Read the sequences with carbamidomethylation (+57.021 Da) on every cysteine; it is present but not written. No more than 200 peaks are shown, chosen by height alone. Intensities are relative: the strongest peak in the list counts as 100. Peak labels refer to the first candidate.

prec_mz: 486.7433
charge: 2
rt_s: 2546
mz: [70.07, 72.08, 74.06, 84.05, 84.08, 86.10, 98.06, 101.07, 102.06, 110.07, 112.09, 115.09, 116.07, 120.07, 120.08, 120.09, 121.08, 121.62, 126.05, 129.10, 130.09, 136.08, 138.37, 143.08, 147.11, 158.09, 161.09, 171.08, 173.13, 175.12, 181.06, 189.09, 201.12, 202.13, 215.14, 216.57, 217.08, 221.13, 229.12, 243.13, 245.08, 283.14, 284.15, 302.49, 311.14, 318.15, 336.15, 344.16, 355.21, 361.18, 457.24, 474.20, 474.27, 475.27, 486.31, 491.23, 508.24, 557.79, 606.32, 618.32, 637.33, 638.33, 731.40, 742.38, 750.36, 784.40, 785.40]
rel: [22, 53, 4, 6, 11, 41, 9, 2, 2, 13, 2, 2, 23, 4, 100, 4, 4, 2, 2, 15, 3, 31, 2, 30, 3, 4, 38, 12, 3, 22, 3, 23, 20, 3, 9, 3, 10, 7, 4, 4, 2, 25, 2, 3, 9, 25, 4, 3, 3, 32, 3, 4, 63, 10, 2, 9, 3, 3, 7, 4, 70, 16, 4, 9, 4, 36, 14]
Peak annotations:
y1 175.12
y3 361.18
y4 474.27
y5 637.33
y6 784.40
b2 189.09
b3 336.15
y1-NH3 158.09
y3-NH3 344.16
y4-NH3 457.24
b2-H2O 171.08
b3-H2O 318.15
a2 161.09
internal FY-CO 283.14
internal FY 311.14
imm(T) 74.06
imm(E-H2O) 84.05
imm(L/I) 86.10
imm(E) 102.06
imm(R-NH3) 112.09
imm(F) 120.08
imm(Y) 136.08
imm(F) isotope 121.08
y4 isotope 475.27
y5 isotope 638.33
y6 isotope 785.40
Suggested sequence: STFYLGER (0.99)
PTMs: none
Formula: C44H65N11O14
Error: +0.8 ppm
Share of listed intensity explained: 65%
Backbone bonds with an ion: 5 of 7
Protein match: Ceruloplasmin (CP, P00450)
Position in protein: 725-732
Organism: Homo sapiens
Stretches of unproven order: S1-T2, G6-E7

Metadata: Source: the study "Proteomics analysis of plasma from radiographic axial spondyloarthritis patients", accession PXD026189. Sampled organism(s): Homo sapiens. Plasma depleted of six abundant proteins (Hu6 affinity cartridge), short SDS-PAGE migration, single band excised, trypsin digestion, label-free LC-MS/MS on Q Exactive HF. Recorded for this sample: material: depleted plasma; time: baseline; treatment: none (pre-treatment); clinical group: axial spondyloarthritis, responder. The proteins had been digested by trypsin. The measurements were made on Q Exactive HF.